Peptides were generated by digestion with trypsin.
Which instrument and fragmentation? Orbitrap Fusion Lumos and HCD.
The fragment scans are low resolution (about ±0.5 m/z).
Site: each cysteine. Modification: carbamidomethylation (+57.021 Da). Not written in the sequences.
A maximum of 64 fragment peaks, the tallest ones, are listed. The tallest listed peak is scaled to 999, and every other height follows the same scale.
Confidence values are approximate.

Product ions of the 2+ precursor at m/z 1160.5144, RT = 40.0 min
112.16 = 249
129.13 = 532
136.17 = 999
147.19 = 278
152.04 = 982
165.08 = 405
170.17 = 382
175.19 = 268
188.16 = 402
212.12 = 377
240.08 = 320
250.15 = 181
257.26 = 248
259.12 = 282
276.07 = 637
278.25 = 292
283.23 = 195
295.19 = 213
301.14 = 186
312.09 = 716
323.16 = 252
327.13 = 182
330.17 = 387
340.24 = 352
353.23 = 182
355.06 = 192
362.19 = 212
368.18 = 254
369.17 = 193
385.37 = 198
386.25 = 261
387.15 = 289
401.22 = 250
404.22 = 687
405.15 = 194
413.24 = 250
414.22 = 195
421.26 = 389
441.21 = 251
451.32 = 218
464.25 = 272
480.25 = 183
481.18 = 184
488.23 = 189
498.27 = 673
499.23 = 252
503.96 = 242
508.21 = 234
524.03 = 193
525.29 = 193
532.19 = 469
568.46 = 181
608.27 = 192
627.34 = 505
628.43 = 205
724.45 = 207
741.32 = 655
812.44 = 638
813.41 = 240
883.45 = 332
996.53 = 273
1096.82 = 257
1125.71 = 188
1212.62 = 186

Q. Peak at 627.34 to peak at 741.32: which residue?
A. The observed gap, 113.98, agrees with the residue mass of asparagine (N), 114.04.

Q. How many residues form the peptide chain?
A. 20 residues long.

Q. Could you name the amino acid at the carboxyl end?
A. The residue is lysine (K).

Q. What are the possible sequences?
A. M[Oxidation]QQQLGDQYSELAANEGYMK [99%]

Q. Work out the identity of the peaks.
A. [(129.13, "y1-H2O"), (136.17, "immonium Y"), (147.19, "y1"), (259.12, "b2-NH3"), (276.07, "b2"), (278.25, "y2"), (386.25, "b3-H2O"), (387.15, "b3-NH3"), (404.22, "b3"), (405.15, "b3 13C"), (441.21, "y3"), (480.25, "y4-H2O"), (481.18, "y4-NH3"), (498.27, "y4"), (499.23, "y4 13C"), (532.19, "b4"), (627.34, "y5"), (628.43, "y5 13C"), (741.32, "y6"), (812.44, "y7"), (813.41, "y7 13C"), (883.45, "y8"), (996.53, "y9"), (1125.71, "y10"), (1212.62, "y11")]

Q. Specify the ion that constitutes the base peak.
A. The peak at m/z 136.17 is the ion immonium Y, which here means the immonium ion of tyrosine.

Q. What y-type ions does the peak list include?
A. y1, y2, y3, y4, y5, y6, y7, y8, y9, y10 and y11.